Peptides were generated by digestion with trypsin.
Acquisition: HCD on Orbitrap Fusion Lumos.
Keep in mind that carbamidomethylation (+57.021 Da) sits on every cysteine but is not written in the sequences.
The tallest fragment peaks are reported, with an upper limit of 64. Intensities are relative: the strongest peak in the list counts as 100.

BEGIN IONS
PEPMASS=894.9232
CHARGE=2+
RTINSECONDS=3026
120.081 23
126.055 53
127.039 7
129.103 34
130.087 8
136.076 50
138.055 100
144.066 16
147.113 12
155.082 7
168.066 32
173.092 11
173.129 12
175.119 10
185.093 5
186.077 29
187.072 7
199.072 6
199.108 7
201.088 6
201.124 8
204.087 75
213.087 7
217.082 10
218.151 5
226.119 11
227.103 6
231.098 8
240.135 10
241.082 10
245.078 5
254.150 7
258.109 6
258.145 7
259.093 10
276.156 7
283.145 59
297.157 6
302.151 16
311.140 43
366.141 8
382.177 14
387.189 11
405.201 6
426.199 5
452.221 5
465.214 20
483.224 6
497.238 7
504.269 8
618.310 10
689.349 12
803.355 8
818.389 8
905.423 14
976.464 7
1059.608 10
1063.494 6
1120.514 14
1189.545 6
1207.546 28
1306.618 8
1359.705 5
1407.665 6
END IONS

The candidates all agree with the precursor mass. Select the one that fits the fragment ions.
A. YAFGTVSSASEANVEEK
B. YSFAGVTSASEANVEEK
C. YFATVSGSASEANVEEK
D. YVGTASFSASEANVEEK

YFATVSGSASEANVEEK (C).

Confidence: very high
Fragment annotation: 120.081 (imm. F); 129.103 (y1-H2O); 130.087 (y1-NH3); 136.076 (imm. Y); 147.113 (y1); 258.145 (y2-H2O); 276.156 (y2); 283.145 (a2); 311.140 (b2); 382.177 (b3); 387.189 (y3-H2O); 405.201 (y3); 465.214 (b4-H2O); 483.224 (b4); 504.269 (y4); 618.310 (y5); 689.349 (y6); 818.389 (y7); 905.423 (y8); 976.464 (y9); 1063.494 (y10); 1120.514 (y11); 1189.545 (y12-H2O); 1207.546 (y12); 1306.618 (y13); 1407.665 (y14)